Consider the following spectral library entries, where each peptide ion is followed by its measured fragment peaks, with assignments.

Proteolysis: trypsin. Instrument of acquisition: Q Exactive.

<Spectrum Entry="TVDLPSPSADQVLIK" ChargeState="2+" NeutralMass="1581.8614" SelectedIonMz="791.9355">
<ms2>
<p mass="316.151" height="999" annotation="b3"/>
<p mass="201.123" height="773" annotation="b2"/>
<p mass="173.129" height="666" annotation="a2"/>
<p mass="129.102" height="498" annotation="y1-H2O"/>
<p mass="1154.645" height="231" annotation="y11"/>
<p mass="970.561" height="173" annotation="y9"/>
<p mass="120.081" height="163"/>
<p mass="185.092" height="159" annotation="internal PS"/>
<p mass="229.118" height="150" annotation="internal DL"/>
<p mass="127.039" height="143"/>
<p mass="485.782" height="139" annotation="y9++"/>
<p mass="136.076" height="133"/>
<p mass="205.071" height="131"/>
<p mass="187.058" height="119"/>
<p mass="157.097" height="107" annotation="internal PS-CO"/>
<p mass="371.155" height="106" annotation="internal PSAD"/>
<p mass="598.284" height="102" annotation="internal PSADQV"/>
<p mass="711.367" height="93"/>
<p mass="175.119" height="91"/>
<p mass="183.149" height="89" annotation="internal LP-CO"/>
<p mass="782.365" height="89"/>
<p mass="895.453" height="88"/>
<p mass="213.087" height="87"/>
<p mass="298.140" height="78" annotation="b3-H2O"/>
<p mass="215.139" height="77"/>
<p mass="1057.583" height="69" annotation="y10"/>
<p mass="227.102" height="68"/>
<p mass="243.134" height="66"/>
<p mass="147.113" height="64" annotation="y1"/>
<p mass="555.237" height="64"/>
<p mass="600.413" height="63" annotation="y5"/>
<p mass="358.164" height="62"/>
<p mass="169.049" height="62"/>
<p mass="1008.538" height="61"/>
<p mass="211.144" height="61" annotation="internal LP"/>
<p mass="499.214" height="60" annotation="internal PSADQ"/>
<p mass="145.050" height="59"/>
<p mass="230.150" height="56"/>
<p mass="173.093" height="55"/>
<p mass="312.156" height="55"/>
<p mass="199.180" height="55"/>
<p mass="328.114" height="55"/>
<p mass="199.108" height="54"/>
<p mass="764.351" height="54"/>
<p mass="215.103" height="54" annotation="internal VD"/>
<p mass="683.286" height="53"/>
<p mass="197.129" height="53"/>
<p mass="873.518" height="52"/>
<p mass="183.113" height="51" annotation="b2-H2O"/>
<p mass="167.082" height="50" annotation="internal PS-H2O"/>
<p mass="260.197" height="49" annotation="y2"/>
<p mass="342.130" height="49"/>
<p mass="244.093" height="48" annotation="internal DQ"/>
<p mass="187.108" height="47" annotation="internal VD-CO"/>
<p mass="155.081" height="47"/>
<p mass="247.081" height="46"/>
<p mass="226.119" height="46"/>
<p mass="177.102" height="45"/>
<p mass="401.244" height="44"/>
<p mass="169.097" height="44"/>
<p mass="659.398" height="43"/>
<p mass="228.134" height="43" annotation="internal QV"/>
<p mass="201.087" height="42"/>
<p mass="765.345" height="42"/>
</ms2>
</Spectrum>
Probability: 0.99

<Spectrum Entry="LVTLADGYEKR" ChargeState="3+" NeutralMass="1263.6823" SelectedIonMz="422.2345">
<ms2>
<p mass="187.144" height="999"/>
<p mass="185.165" height="537" annotation="a2"/>
<p mass="129.102" height="530"/>
<p mass="838.404" height="510" annotation="y7"/>
<p mass="652.341" height="448" annotation="y5"/>
<p mass="175.119" height="361" annotation="y1"/>
<p mass="120.081" height="340"/>
<p mass="136.076" height="325" annotation="imm Y"/>
<p mass="767.367" height="249" annotation="y6"/>
<p mass="215.138" height="220"/>
<p mass="201.124" height="138"/>
<p mass="352.713" height="121"/>
<p mass="240.134" height="119"/>
<p mass="143.118" height="113"/>
<p mass="218.516" height="105"/>
<p mass="465.208" height="100"/>
<p mass="147.113" height="94"/>
<p mass="186.124" height="91"/>
<p mass="183.112" height="91"/>
<p mass="173.128" height="91"/>
<p mass="326.675" height="84" annotation="y5++"/>
<p mass="651.323" height="83"/>
<p mass="657.442" height="80"/>
<p mass="419.706" height="76" annotation="y7++"/>
<p mass="130.086" height="74"/>
<p mass="544.359" height="72"/>
<p mass="432.258" height="70" annotation="y3"/>
<p mass="213.160" height="69" annotation="b2"/>
<p mass="197.129" height="63"/>
<p mass="157.134" height="61"/>
<p mass="951.487" height="58" annotation="y8"/>
<p mass="159.076" height="58"/>
<p mass="169.133" height="58"/>
<p mass="189.087" height="55"/>
<p mass="466.233" height="54"/>
<p mass="177.103" height="53"/>
<p mass="213.088" height="53"/>
<p mass="514.261" height="52"/>
<p mass="583.834" height="52"/>
<p mass="229.120" height="51"/>
<p mass="351.203" height="51"/>
<p mass="431.272" height="50"/>
<p mass="183.150" height="50"/>
<p mass="141.066" height="32"/>
<p mass="262.152" height="31"/>
<p mass="258.144" height="31"/>
<p mass="271.182" height="30"/>
<p mass="296.198" height="30" annotation="b3-H2O"/>
<p mass="407.695" height="29"/>
<p mass="187.072" height="29"/>
<p mass="171.150" height="28"/>
<p mass="169.097" height="27"/>
<p mass="654.325" height="27"/>
<p mass="193.098" height="27"/>
<p mass="681.368" height="27"/>
<p mass="130.050" height="26"/>
<p mass="156.077" height="26"/>
<p mass="225.124" height="26"/>
<p mass="294.181" height="25"/>
<p mass="226.155" height="25"/>
<p mass="372.739" height="24"/>
<p mass="158.093" height="24" annotation="y1-NH3"/>
<p mass="384.188" height="24" annotation="y6++"/>
<p mass="207.113" height="24"/>
</ms2>
</Spectrum>
Probability: 0.99

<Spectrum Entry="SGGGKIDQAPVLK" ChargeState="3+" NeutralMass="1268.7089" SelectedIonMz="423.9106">
<ms2>
<p mass="129.102" height="999" annotation="y1-H2O"/>
<p mass="456.318" height="382" annotation="y4"/>
<p mass="260.196" height="337" annotation="y2"/>
<p mass="147.113" height="320" annotation="y1"/>
<p mass="117.066" height="316" annotation="a2"/>
<p mass="145.061" height="303" annotation="b2"/>
<p mass="770.440" height="267" annotation="y7"/>
<p mass="186.123" height="261" annotation="internal GK"/>
<p mass="197.129" height="261" annotation="internal PV"/>
<p mass="130.086" height="202" annotation="y1-NH3"/>
<p mass="591.848" height="138" annotation="y12++"/>
<p mass="169.133" height="138" annotation="internal PV-CO"/>
<p mass="175.119" height="135"/>
<p mass="883.518" height="134" annotation="y8"/>
<p mass="274.186" height="133"/>
<p mass="120.081" height="123"/>
<p mass="527.352" height="113" annotation="y5"/>
<p mass="310.211" height="100" annotation="internal PVL"/>
<p mass="356.227" height="98" annotation="internal GGKI"/>
<p mass="113.060" height="94"/>
<p mass="727.368" height="93"/>
<p mass="655.413" height="85" annotation="y6"/>
<p mass="243.144" height="85" annotation="internal GGK"/>
<p mass="743.359" height="83" annotation="b8"/>
<p mass="112.076" height="82"/>
<p mass="187.107" height="77"/>
<p mass="173.129" height="76"/>
<p mass="615.305" height="76" annotation="b7"/>
<p mass="169.097" height="75" annotation="internal AP"/>
<p mass="147.076" height="71"/>
<p mass="102.055" height="48"/>
<p mass="395.239" height="48"/>
<p mass="632.361" height="47"/>
<p mass="300.167" height="46" annotation="internal GGGK"/>
<p mass="333.187" height="45"/>
<p mass="136.076" height="44"/>
<p mass="338.219" height="39"/>
<p mass="563.330" height="38" annotation="y11++"/>
<p mass="242.187" height="38" annotation="y2-H2O"/>
<p mass="201.123" height="37"/>
<p mass="182.080" height="37"/>
<p mass="638.386" height="37" annotation="y6-NH3"/>
<p mass="129.066" height="37"/>
<p mass="215.139" height="36"/>
<p mass="471.256" height="36"/>
<p mass="408.901" height="36"/>
<p mass="228.662" height="35" annotation="y4++"/>
<p mass="186.107" height="34"/>
<p mass="359.267" height="34" annotation="y3"/>
<p mass="199.180" height="34"/>
<p mass="624.335" height="33"/>
<p mass="432.254" height="33"/>
<p mass="747.397" height="33"/>
<p mass="387.198" height="33" annotation="b5"/>
<p mass="127.087" height="32"/>
<p mass="529.290" height="32"/>
<p mass="599.318" height="31"/>
<p mass="623.306" height="30"/>
<p mass="101.071" height="29" annotation="imm Q"/>
<p mass="128.071" height="29"/>
<p mass="143.118" height="28"/>
<p mass="185.165" height="27"/>
<p mass="656.333" height="27"/>
<p mass="578.296" height="27"/>
</ms2>
</Spectrum>
Probability: 0.99

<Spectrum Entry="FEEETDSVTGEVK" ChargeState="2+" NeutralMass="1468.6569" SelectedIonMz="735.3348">
<ms2>
<p mass="120.081" height="999" annotation="imm F"/>
<p mass="249.123" height="781" annotation="a2"/>
<p mass="277.119" height="432" annotation="b2"/>
<p mass="533.294" height="312" annotation="y5"/>
<p mass="935.469" height="225" annotation="y9"/>
<p mass="186.091" height="201"/>
<p mass="834.418" height="183" annotation="y8"/>
<p mass="246.181" height="179" annotation="y2"/>
<p mass="1193.554" height="162" annotation="y11"/>
<p mass="136.076" height="150"/>
<p mass="241.081" height="147" annotation="internal EE-H2O"/>
<p mass="432.244" height="145" annotation="y4"/>
<p mass="259.091" height="139" annotation="internal EE"/>
<p mass="719.391" height="136" annotation="y7"/>
<p mass="147.113" height="124" annotation="y1"/>
<p mass="1064.512" height="122" annotation="y10"/>
<p mass="129.102" height="115" annotation="y1-H2O"/>
<p mass="152.056" height="114"/>
<p mass="632.358" height="108" annotation="y6"/>
<p mass="136.061" height="105"/>
<p mass="672.285" height="97"/>
<p mass="1372.491" height="96"/>
<p mass="288.117" height="94" annotation="internal TGE"/>
<p mass="1418.656" height="93"/>
<p mass="357.210" height="90" annotation="y3-H2O"/>
<p mass="231.098" height="85" annotation="internal ET"/>
<p mass="1055.705" height="84"/>
<p mass="409.608" height="81"/>
<p mass="995.994" height="78"/>
<p mass="139.980" height="78"/>
<p mass="186.579" height="77"/>
<p mass="136.768" height="70"/>
<p mass="127.597" height="64"/>
</ms2>
</Spectrum>
Probability: 0.99

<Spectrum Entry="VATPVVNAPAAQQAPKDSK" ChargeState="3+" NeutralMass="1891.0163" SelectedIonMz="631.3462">
<ms2>
<p mass="129.102" height="999" annotation="y1-H2O"/>
<p mass="171.113" height="491" annotation="b2"/>
<p mass="574.321" height="426" annotation="y5"/>
<p mass="197.128" height="402"/>
<p mass="169.134" height="391"/>
<p mass="234.144" height="321" annotation="y2"/>
<p mass="143.118" height="243" annotation="a2"/>
<p mass="1140.602" height="238" annotation="y11"/>
<p mass="175.119" height="237"/>
<p mass="136.076" height="192"/>
<p mass="645.355" height="190" annotation="y6"/>
<p mass="120.081" height="185"/>
<p mass="471.305" height="178"/>
<p mass="240.134" height="174" annotation="internal APA"/>
<p mass="169.098" height="165"/>
<p mass="216.553" height="165"/>
<p mass="570.803" height="149" annotation="y11++"/>
<p mass="226.155" height="143"/>
<p mass="147.113" height="141" annotation="y1"/>
<p mass="214.118" height="140"/>
<p mass="173.092" height="138"/>
<p mass="199.108" height="127"/>
<p mass="216.134" height="118" annotation="y2-H2O"/>
<p mass="481.282" height="113"/>
<p mass="272.161" height="113" annotation="b3"/>
<p mass="349.172" height="111" annotation="y3"/>
<p mass="130.087" height="102" annotation="y1-NH3"/>
<p mass="217.082" height="101"/>
<p mass="296.198" height="101" annotation="internal PVV"/>
<p mass="280.164" height="98" annotation="internal TPV-H2O"/>
<p mass="201.123" height="98"/>
<p mass="756.389" height="90" annotation="y7-NH3"/>
<p mass="229.119" height="89"/>
<p mass="907.470" height="88"/>
<p mass="141.102" height="87"/>
<p mass="567.286" height="87" annotation="internal PAAQQA"/>
<p mass="341.182" height="85" annotation="internal PKD"/>
<p mass="226.119" height="84"/>
<p mass="884.453" height="81" annotation="y8-NH3"/>
<p mass="215.140" height="81"/>
<p mass="773.415" height="80" annotation="y7"/>
<p mass="368.192" height="78" annotation="internal PAAQ"/>
<p mass="171.149" height="77"/>
<p mass="972.510" height="75" annotation="y9"/>
<p mass="187.071" height="75"/>
<p mass="159.078" height="73"/>
<p mass="410.247" height="73"/>
<p mass="285.158" height="72" annotation="internal VNA"/>
<p mass="201.088" height="72"/>
<p mass="173.128" height="70"/>
<p mass="158.093" height="70"/>
<p mass="181.097" height="70"/>
<p mass="155.082" height="68"/>
<p mass="228.135" height="67"/>
<p mass="186.125" height="66"/>
<p mass="186.087" height="66"/>
<p mass="298.177" height="64" annotation="internal TPV"/>
<p mass="582.322" height="60"/>
<p mass="183.113" height="58"/>
<p mass="130.050" height="58"/>
<p mass="156.077" height="56"/>
<p mass="244.131" height="56"/>
<p mass="187.107" height="56"/>
<p mass="243.134" height="55"/>
</ms2>
</Spectrum>
Probability: 0.99